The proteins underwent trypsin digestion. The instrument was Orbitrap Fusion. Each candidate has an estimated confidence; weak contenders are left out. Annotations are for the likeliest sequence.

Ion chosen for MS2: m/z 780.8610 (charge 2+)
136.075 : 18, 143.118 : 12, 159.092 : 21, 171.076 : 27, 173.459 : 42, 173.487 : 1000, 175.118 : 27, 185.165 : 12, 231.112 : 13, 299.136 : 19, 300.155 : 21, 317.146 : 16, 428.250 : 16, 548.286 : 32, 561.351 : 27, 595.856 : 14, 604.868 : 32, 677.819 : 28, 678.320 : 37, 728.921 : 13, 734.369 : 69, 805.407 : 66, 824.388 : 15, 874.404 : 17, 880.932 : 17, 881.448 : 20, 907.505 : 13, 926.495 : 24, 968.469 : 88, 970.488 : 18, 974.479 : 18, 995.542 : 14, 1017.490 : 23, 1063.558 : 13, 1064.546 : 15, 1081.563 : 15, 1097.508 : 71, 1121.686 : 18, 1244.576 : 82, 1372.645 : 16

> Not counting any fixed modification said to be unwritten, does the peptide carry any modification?
Yes, specifically carboxymethylation on C9.

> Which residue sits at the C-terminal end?
R (arginine).

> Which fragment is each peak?
y7+ at 968.469, y9+ at 1244.576, y8+ at 1097.508, y5+ at 734.369, y6+ at 805.407, y10-NH3++ at 678.320, y4+ at 548.286, y10-H2O++ at 677.819, b2-H2O+ at 171.076, y1+ at 175.118, immonium W at 159.092, b3-H2O+ at 299.136, immonium Y at 136.075, b3+ at 317.146, y10+ at 1372.645

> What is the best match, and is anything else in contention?
- STQFEYAWC(cm)LVR (prob. 99%)

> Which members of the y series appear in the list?
y1, y4, y5, y6, y7, y8, y9 and y10.

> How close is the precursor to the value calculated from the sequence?
theoretical_mz=780.8612; error=-0.3 ppm.